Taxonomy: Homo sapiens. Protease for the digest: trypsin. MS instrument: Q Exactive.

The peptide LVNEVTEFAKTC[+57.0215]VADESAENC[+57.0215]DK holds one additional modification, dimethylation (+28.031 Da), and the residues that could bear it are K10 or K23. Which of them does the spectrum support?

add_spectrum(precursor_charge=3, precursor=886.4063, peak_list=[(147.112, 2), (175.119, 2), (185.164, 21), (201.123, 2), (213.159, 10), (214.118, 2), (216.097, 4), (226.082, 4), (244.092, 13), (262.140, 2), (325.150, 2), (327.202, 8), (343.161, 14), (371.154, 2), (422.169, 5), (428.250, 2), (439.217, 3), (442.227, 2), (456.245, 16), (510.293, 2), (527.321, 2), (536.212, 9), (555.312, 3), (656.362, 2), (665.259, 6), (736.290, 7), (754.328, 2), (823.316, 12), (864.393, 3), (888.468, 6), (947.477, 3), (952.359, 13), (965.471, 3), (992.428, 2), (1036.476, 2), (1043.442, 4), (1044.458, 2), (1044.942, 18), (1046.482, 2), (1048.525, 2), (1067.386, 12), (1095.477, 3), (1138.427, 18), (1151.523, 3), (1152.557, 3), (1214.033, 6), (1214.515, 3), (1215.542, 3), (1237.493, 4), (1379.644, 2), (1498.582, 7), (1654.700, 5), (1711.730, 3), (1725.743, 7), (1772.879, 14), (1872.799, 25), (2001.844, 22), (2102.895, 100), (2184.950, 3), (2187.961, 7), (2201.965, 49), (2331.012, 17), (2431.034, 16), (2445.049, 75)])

Modified at K10: LVNEVTEFAK[+28.0313]TC[+57.0215]VADESAENC[+57.0215]DK. Putting the modification on K10 matches y8+ at 952.359, y9+ at 1067.386 and y10+ at 1138.427; putting it on K23 does not.

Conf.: fairly high
Peaks accounted for: 147.11 y1+; 262.14 y2+; 422.17 y3+; 536.21 y4+; 665.26 y5+; 736.29 y6+; 823.32 y7+; 952.36 y8+; 1067.39 y9+; 1138.43 y10+; 1237.49 y11+; 1498.58 y13+; 1654.70 y14+; 1725.74 y15+; 1872.80 y16+; 2001.84 y17+; 2102.90 y18+; 2201.97 y19+; 2331.01 y20+; 2445.05 y21+; 213.16 b2+; 327.20 b3+; 456.25 b4+; 555.31 b5+; 656.36 b6+; 992.43 y17-H2O++; 1043.44 y18-NH3++; 2184.95 y19-NH3+; 1214.03 y21-H2O++; 1214.52 y21-NH3++; 439.22 b4-NH3+; 185.16 a2+; 428.25 a4+; 527.32 a5+; 201.12 internal VT; 214.12 internal VN; 216.10 internal NE-CO; 226.08 internal NE-H2O; 244.09 internal NE; 325.15 internal VNE-H2O; 343.16 internal VNE; 442.23 internal VNEV